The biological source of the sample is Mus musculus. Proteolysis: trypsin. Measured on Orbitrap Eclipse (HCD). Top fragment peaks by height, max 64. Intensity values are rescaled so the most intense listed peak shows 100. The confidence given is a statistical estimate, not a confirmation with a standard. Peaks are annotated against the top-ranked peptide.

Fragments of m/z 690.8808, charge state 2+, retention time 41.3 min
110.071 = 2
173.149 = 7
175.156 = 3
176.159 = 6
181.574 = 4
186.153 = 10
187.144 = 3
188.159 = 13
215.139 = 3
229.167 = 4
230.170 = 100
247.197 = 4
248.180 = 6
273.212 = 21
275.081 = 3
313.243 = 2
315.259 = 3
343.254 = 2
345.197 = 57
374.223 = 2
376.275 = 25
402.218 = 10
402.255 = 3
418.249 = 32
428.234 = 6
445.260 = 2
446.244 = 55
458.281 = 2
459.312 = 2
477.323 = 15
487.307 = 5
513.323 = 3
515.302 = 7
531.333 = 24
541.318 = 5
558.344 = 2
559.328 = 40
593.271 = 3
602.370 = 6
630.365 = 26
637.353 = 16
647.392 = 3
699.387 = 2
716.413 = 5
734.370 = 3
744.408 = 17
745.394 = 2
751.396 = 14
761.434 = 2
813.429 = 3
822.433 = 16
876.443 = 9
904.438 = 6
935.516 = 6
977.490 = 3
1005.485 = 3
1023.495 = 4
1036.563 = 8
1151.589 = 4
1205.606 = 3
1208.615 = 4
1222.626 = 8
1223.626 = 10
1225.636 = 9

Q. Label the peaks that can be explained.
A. y1 (376.275); y2 (477.323); y3 (637.353); y4 (751.396); y5 (822.433); y6 (935.516); y7 (1036.563); b1 (345.197); b2 (446.244); b3 (559.328); b4 (630.365); b5 (744.408); b6 (904.438); b7 (1005.485); y2-H2O (459.312); y4-NH3 (734.370); b2-H2O (428.234); b3-H2O (541.318); a2 (418.249); a3 (531.333); a4 (602.370); a5 (716.413); a6 (876.443); a7 (977.490); internal TL-CO (187.144); internal TL (215.139); internal NC[+57.0215] (275.081); whole tag (230.170)

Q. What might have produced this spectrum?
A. [+229.1629]-DTLANC[+57.0215]TK[+229.1629] (prob. 0.99)